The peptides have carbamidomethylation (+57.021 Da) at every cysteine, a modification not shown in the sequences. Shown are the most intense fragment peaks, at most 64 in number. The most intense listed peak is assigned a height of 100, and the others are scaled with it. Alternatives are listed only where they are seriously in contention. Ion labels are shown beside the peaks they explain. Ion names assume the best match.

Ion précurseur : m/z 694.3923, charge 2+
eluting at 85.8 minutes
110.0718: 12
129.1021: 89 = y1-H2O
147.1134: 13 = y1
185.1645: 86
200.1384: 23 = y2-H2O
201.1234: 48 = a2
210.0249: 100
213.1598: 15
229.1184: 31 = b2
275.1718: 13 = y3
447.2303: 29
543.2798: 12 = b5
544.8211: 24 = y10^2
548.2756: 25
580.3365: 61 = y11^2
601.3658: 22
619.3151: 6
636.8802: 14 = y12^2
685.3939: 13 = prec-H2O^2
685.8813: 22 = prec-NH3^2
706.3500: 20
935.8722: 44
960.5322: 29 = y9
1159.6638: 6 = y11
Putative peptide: DIAKDKLESLGAK (0.99)
Modified residues: none
Theoretical neutral mass: 1386.7718 Da
Share of listed intensity explained: 52%
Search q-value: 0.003
Source protein: DNA ligase (ligA, Q88F25)
Precursor neutral mass: 1386.770 Da

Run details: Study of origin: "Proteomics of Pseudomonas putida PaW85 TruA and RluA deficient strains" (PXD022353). The sample was prepared from Pseudomonas putida KT2440. Sample conditions: strain: PaW85 (KT2440 isogenic); material: whole cells; genotype: truA deletion; medium: M9 glucose + casamino acids; time: mid-log phase. The digest was prepared with trypsin. MS instrument: LTQ Orbitrap XL.